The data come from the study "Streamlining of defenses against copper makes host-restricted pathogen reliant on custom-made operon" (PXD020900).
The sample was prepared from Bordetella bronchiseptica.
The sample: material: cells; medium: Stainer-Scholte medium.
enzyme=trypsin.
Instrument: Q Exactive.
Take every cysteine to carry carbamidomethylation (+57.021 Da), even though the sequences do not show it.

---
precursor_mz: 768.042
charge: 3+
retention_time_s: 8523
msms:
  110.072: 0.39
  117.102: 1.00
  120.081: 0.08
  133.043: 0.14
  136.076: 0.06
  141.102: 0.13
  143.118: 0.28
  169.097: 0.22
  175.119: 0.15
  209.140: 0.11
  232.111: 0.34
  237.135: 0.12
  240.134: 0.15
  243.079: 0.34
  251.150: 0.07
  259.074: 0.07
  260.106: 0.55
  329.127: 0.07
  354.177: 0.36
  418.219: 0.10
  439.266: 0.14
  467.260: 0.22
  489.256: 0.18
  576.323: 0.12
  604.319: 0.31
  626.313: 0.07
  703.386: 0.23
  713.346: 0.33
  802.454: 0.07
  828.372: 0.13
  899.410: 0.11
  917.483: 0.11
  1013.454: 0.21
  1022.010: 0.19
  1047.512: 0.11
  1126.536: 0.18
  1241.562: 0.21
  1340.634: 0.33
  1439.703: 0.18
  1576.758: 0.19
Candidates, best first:
* VCPAANIHVVDINADSHAGWR (firm, 99%)
PTMs: only the fixed ones; Molecular formula: C99H152N32O30S; Calculated mass: 2301.1073 Da; Matched intensity: 69%; Bonds covered: 14 of 20; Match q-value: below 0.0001; Stretches of unproven order: V1-C2, P3-I7, G19-W20
Fragment annotation: 175.119 y1 | 418.219 y3 | 489.256 y4 | 626.313 y5 | 713.346 y6 | 828.372 y7 | 899.410 y8 | 1013.454 y9 | 1126.536 y10 | 1241.562 y11 | 1340.634 y12 | 1439.703 y13 | 1576.758 y14 | 1022.010 y19(2+) | 260.106 b2 | 232.111 a2 | 141.102 int(PA-CO) | 169.097 int(PA) | 209.140 int(HV-CO) | 237.135 int(HV) | 240.134 int(PAA) | 251.150 int(IH) | 329.127 int(CPA) | 354.177 int(PAAN) | 467.260 int(PAANI) | 604.319 int(PAANIH) | 110.072 imm(H) | 133.043 imm(C(cam))